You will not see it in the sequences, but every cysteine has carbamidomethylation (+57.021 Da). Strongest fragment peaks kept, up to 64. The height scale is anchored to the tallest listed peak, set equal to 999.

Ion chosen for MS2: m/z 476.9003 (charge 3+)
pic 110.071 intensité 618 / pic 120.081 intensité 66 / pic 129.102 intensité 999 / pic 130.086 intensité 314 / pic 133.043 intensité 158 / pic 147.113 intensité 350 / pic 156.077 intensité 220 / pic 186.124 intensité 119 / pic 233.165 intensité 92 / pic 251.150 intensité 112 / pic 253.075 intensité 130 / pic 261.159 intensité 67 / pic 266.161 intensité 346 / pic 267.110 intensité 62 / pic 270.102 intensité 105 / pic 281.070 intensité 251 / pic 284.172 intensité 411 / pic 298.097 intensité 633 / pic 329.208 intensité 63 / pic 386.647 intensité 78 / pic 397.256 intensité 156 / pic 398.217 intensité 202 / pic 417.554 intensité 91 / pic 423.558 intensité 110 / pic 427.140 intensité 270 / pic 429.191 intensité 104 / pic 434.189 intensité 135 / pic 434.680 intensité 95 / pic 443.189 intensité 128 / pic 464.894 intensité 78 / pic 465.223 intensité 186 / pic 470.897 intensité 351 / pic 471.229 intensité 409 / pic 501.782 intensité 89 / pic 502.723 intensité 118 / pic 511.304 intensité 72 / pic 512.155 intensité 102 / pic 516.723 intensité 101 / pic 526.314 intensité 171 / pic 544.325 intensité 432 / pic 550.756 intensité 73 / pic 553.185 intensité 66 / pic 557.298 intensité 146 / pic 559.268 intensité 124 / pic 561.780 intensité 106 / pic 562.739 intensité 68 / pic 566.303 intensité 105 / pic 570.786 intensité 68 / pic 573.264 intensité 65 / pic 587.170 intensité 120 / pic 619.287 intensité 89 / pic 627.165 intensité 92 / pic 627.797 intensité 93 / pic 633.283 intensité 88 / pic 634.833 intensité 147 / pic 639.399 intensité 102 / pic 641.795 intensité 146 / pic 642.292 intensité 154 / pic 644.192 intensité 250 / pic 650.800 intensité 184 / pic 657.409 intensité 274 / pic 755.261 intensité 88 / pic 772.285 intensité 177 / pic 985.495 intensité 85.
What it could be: {"CHECGKIFIHK": "99%"}
Modifications: only the fixed ones
Precursor error: -0.8 ppm
Intensity explained: 78%
Backbone bonds with an ion: 10 of 10
Precursor neutral mass: 1427.679 Da
Residues whose order the peaks leave open: none
Explained peaks: 147.113 y1, 284.172 y2, 397.256 y3, 544.325 y4, 657.409 y5, 329.208 y5(2+), 501.782 y8(2+), 566.303 y9(2+), 634.833 y10(2+), 423.558 y10(3+), 298.097 b2, 427.140 b3, 587.170 b4, 644.192 b5, 772.285 b6, 386.647 b6(2+), 443.189 b7(2+), 516.723 b8(2+), 573.264 b9(2+), 641.795 b10(2+), 129.102 y1-H2O, 130.086 y1-NH3, 266.161 y2-H2O, 526.314 y4-H2O, 557.298 y9-H2O(2+), 755.261 b6-NH3, 434.680 b7-NH3(2+), 633.283 b10-NH3(2+), 133.043 a1, 270.102 a2, 470.897 precursor-H2O(3+), 471.229 precursor-NH3(3+), 186.124 GK internal, 233.165 IF-CO internal, 251.150 IH internal, 261.159 IF internal, 267.110 HE internal, 398.217 FIH internal, 511.304 IFIH internal, 110.071 H immonium, 120.081 F immonium, 642.292 b10(2+) 13C

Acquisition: The sample: run type: standard. Fragmentation = HCD. No biological sample was used; the peptides were synthesised.